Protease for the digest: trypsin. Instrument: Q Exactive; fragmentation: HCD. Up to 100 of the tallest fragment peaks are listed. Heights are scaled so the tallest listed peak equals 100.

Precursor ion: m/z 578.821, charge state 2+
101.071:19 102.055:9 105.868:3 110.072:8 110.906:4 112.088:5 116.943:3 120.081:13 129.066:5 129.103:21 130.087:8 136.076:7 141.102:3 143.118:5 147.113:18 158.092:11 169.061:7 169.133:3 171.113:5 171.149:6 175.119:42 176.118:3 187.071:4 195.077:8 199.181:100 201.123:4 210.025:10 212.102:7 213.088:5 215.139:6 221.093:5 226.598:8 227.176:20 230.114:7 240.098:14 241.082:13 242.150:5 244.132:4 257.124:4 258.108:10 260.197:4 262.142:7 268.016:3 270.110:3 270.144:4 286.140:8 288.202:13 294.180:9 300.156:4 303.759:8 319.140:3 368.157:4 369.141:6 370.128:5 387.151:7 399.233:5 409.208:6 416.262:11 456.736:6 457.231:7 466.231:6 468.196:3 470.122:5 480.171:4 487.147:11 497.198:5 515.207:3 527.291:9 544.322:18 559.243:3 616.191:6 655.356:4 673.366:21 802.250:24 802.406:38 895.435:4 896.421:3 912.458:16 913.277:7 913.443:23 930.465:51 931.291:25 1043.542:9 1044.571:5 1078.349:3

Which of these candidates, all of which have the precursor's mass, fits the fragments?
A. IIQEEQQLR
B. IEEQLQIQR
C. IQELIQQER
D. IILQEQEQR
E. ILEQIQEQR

Candidate A, IIQEEQQLR. Matched b and y fragment ions: 9 for A, 4 for B, 4 for C, 4 for D and 5 for E.

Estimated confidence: 99%
Labelled peaks:
a2	199.181
y7	930.465
y1	175.119
y6	802.406
y7-NH3	913.443
y5	673.366
b2	227.176
imm. Q	101.071
y4	544.322
y7-H2O	912.458
int(QE-H2O)	240.098
y2	288.202
y3	416.262
y1-NH3	158.092
int(QE)	258.108
imm. E	102.055
y8	1043.542
y4-NH3	527.291
int(QEE)	387.151
int(QE-CO)	230.114
int(QEE-H2O)	369.141
y7-H2O^2	456.736
int(IQ)	242.150
y3-NH3	399.233
imm. R-NH3	112.088
int(QQ)	257.124
y5-H2O	655.356
int(QEEQ)	515.207